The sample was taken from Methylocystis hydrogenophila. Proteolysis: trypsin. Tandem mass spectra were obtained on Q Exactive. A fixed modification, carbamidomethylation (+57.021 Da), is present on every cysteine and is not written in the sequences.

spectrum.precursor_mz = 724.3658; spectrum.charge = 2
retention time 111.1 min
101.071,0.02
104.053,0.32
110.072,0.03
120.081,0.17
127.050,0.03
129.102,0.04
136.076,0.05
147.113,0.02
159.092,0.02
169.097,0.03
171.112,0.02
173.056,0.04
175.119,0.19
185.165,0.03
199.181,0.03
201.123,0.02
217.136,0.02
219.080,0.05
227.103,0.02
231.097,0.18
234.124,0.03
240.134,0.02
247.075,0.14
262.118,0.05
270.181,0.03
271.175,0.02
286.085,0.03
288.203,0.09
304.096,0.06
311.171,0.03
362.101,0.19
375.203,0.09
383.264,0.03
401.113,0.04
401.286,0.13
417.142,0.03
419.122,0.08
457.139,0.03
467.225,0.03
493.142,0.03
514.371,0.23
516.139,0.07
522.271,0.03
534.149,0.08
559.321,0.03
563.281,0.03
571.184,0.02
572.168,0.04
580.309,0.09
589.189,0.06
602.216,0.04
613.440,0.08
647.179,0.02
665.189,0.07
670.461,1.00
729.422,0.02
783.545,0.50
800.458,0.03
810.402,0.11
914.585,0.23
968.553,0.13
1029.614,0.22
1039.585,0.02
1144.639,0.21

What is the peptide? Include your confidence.
GDMDDMIGVLLIR
Reliability: 0.99
Next best: nothing close

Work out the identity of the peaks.
104.05 is imm(M), 171.11 is internal IG, 173.06 is b2, 175.12 is y1, 219.08 is internal DM-CO, 247.08 is internal DM, 270.18 is internal IGV, 271.18 is y2-NH3, 286.09 is b3-H2O, 288.20 is y2, 304.10 is b3, 362.10 is internal DMD, 383.26 is internal IGVL, 401.11 is b4-H2O, 401.29 is y3, 419.12 is b4, 493.14 is internal MDDM, 514.37 is y4, 516.14 is b5-H2O, 534.15 is b5, 613.44 is y5, 647.18 is b6-H2O, 665.19 is b6, 670.46 is y6, 783.55 is y7, 914.59 is y8, 1029.61 is y9, 1144.64 is y10

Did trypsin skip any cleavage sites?
Missed sites: 0.

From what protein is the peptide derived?
HlyC/CorC family transporter (F7D13_08695, A0ABX6EL00, Methylocystis rosea), residues 251 to 263; the same sequence is also encoded elsewhere (other genes: 1).

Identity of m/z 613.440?
The ion y5 accounts for m/z 613.440: the last 5 residues (VLLIR), charge 1+.